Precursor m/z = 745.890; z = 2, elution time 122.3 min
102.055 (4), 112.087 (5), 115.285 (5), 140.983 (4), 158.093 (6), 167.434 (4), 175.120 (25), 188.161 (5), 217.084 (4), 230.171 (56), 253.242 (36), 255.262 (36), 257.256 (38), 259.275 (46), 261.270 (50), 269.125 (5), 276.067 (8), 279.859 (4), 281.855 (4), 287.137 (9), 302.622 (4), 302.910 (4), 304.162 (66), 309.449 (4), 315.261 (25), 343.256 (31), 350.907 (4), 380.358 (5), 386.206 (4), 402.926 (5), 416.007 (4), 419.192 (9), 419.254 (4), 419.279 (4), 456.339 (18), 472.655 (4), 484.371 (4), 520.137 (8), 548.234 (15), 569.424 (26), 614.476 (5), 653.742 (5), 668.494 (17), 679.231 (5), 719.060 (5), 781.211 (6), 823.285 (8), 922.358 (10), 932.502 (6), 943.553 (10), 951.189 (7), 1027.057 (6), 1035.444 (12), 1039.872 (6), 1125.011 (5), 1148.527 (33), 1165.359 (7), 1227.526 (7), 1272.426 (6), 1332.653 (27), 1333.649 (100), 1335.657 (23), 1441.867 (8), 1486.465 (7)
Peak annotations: 175.12 -> y1 | 304.16 -> y2 | 419.19 -> y3 | 548.23 -> y4 | 823.29 -> y6 | 922.36 -> y7 | 1035.44 -> y8 | 1148.53 -> y9 | 343.26 -> b1 | 456.34 -> b2 | 569.42 -> b3 | 668.49 -> b4 | 943.55 -> b6 | 158.09 -> y1-NH3 | 287.14 -> y2-NH3 | 315.26 -> a1 | 520.14 -> internal C(+57.02)DED | 102.06 -> imm E | 112.09 -> imm R-NH3 | 230.17 -> tag ion
Putative peptide: (+229.16)-IILVC(+57.02)DEDER
Assignment confidence: 99%
Modified residues: a TMT 6/10/11-plex tag on the N-terminus and carbamidomethylation on C5
Chemical formula: C60[13C]4H108N15[15N]O22S
Intensity explained: 42%
Bond coverage: 8 of 9
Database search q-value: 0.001
Protein: Centrosomal protein CEP41 (MGAL_10B063137, A0A8B6BVY8)
Neutral mass: 1489.765 Da
Order not shown by the fragments: C5-D6

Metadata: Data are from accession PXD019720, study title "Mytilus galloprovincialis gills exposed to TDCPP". Sample source (organism): Mytilus galloprovincialis. Experimental condition: run type: fraction series; material: gills; mixed conditions: control, solvent control (acetone) and TDCPP 10 µg/L at 7 and 28 days; extract: high pH reversed-phase peptide fraction; fraction: fraction 2. Proteolytic enzyme: trypsin. Which instrument? LTQ Orbitrap Elite.